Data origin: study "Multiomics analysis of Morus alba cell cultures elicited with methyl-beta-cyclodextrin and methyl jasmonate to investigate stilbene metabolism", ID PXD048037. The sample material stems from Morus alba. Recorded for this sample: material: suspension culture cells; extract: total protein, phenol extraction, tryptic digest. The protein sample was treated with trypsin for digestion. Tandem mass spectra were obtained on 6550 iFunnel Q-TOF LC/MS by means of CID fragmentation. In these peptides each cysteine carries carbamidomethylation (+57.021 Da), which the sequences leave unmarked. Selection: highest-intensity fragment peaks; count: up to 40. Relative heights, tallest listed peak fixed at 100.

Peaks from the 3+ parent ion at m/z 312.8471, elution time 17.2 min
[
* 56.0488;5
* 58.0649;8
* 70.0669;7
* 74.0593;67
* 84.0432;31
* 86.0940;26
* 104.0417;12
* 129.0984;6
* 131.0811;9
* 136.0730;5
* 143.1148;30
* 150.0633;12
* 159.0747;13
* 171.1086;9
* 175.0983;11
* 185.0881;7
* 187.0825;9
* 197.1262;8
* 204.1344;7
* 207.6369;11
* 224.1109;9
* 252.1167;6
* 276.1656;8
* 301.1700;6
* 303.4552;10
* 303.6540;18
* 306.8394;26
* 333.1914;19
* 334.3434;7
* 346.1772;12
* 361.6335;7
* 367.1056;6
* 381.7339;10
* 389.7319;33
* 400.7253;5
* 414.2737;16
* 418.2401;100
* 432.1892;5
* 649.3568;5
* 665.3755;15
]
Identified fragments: y1²⁺ +K = 74.0593, y2 +G = 204.1344, y4 +PL = 414.2737, y4²⁺ = 207.6369, y5²⁺ +H = 276.1656, y6 +N = 665.3755, y6²⁺ = 333.1914, y7²⁺ +I = 389.7319, y8²⁺ +G = 418.2401, b2 +TG = 159.0747, a2 = 131.0811, precursor-H2O³⁺ = 306.8394, imm(P) = 70.0669, imm(L/I) = 86.0940
Interpretation: TGINHPLGK, near certain
Molecular formula: C41H69N13O12; Monoisotopic mass: 935.5189 Da; Precursor mass error: +0.6 ppm; Matched intensity: 58%; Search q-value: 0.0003; Protein: 3-dehydroquinate synthase, chloroplastic (L484_026650, W9SKI7); Residues: 302-310; Precursor neutral mass: 935.519 Da